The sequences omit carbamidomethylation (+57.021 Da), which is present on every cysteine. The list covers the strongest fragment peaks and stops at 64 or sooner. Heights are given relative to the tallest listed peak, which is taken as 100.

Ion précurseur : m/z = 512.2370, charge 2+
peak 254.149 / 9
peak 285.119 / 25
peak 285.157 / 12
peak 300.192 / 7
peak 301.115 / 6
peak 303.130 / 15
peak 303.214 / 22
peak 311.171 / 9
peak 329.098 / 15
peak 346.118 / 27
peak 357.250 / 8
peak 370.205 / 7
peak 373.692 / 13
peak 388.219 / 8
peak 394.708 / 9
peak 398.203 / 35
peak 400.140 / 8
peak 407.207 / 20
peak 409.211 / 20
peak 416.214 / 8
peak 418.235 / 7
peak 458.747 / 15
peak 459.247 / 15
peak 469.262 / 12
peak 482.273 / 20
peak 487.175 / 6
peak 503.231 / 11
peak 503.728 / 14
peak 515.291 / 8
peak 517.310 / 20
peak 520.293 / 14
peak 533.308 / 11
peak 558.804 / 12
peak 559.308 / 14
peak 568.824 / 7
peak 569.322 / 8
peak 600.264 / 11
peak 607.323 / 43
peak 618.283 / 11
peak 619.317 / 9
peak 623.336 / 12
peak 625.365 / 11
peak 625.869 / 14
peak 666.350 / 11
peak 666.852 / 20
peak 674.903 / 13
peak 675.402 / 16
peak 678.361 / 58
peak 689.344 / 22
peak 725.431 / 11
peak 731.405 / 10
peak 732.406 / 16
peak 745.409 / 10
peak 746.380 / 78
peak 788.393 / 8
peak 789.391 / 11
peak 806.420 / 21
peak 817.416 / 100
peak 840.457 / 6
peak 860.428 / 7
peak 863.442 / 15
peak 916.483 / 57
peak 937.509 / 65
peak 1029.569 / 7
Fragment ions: 407.207 y3 +TMR, 520.293 y4 +I, 607.323 y5 +S, 678.361 y6 +A, 806.420 y7 +Q, 863.442 y8 +G, 346.118 b3 +CGQ, 789.391 y7-NH3, 394.708 y7-H2O^2, 503.231 precursor-H2O^2, 503.728 precursor-NH3^2
Best match: CGQASITMR
Certainty: 0.99
Error: -4.2 ppm
Matched intensity: 21%
Cleavages seen: 6 of 8
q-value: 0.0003
Taxon: Myxococcus xanthus
Neutral mass: 1022.459 Da
Likely interfering peptide: GQVLAKPGSITPHTK (3+), giving 285.157 b3, 482.273 y4, 840.457 y8, 937.509 y9

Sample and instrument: Derived from Myxococcus xanthus DK 1622. Sample details: strain: DK1622 background; material: cells. Digest: trypsin. The spectra come from Orbitrap Exploris 480, and fragmentation was by HCD.